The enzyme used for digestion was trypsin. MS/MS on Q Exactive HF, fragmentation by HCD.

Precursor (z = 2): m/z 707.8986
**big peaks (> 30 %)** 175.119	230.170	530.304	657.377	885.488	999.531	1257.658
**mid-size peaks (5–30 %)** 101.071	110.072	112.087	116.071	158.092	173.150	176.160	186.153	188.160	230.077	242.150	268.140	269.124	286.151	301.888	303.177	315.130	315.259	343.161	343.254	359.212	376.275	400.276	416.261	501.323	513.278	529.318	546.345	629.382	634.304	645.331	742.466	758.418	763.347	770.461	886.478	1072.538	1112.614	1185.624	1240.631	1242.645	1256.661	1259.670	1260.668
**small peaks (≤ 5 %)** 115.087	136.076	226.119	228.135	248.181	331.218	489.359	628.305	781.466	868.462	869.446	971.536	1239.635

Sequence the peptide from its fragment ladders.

The precursor at m/z 707.8986, charge 2+, has a neutral mass of 1413.783 Da.

Beginning at water plus a proton (19.018), read the y ions from the C-terminus:
y1 175.119: +156.101 = R
y2 303.177: +128.058 = Q
y3 416.261: +113.084 = L/I
y4 530.304: +114.043 = N
y5 645.331: +115.027 = D
y6 758.418: +113.087 = L/I
y7 886.478: +128.060 = Q
y ion 1072.538: +186.060 = maybe W, or A + D, or E + G; order not shown
From the final y ion to the whole peptide (MH+): 342.25 = L/I with the terminal +229.16

b ions, from the N-terminus, starting at a proton (1.007):
b1 343.254: +342.247 = L/I with the terminal +229.16
b2 400.276: +57.022 = G
b3 529.318: +129.042 = E
b4 657.377: +128.059 = Q
b5 770.461: +113.084 = L/I
b6 885.488: +115.027 = D
b7 999.531: +114.043 = N
b8 1112.614: +113.083 = L/I
The gap from the last b ion to the whole peptide (MH+, less water) is 284.17, which corresponds to maybe Q + R; order not shown

The spectrum is assigned to (tmt)-LGEQIDNLQR, calculated mass 1413.778 Da. Telling L from I takes more than these masses.

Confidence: 0.99
Peak annotations:
m/z 101.071: immonium Q
m/z 112.087: immonium R-NH3
m/z 158.092: y1-NH3
m/z 175.119: y1
m/z 228.135: int. NL
m/z 230.077: int. DN
m/z 230.170: cleaved tag
m/z 242.150: int. QI
m/z 286.151: y2-NH3
m/z 303.177: y2
m/z 315.130: int. GEQ
m/z 315.259: a1
m/z 343.161: int. IDN
m/z 343.254: b1
m/z 400.276: b2
m/z 416.261: y3
m/z 501.323: a3
m/z 513.278: y4-NH3
m/z 529.318: b3
m/z 530.304: y4
m/z 628.305: y5-NH3
m/z 629.382: a4
m/z 645.331: y5
m/z 657.377: b4
m/z 742.466: a5
m/z 758.418: y6
m/z 770.461: b5
m/z 868.462: b6-NH3
m/z 869.446: y7-NH3
m/z 885.488: b6
m/z 886.478: y7
m/z 971.536: a7
m/z 999.531: b7
m/z 1072.538: y9
m/z 1112.614: b8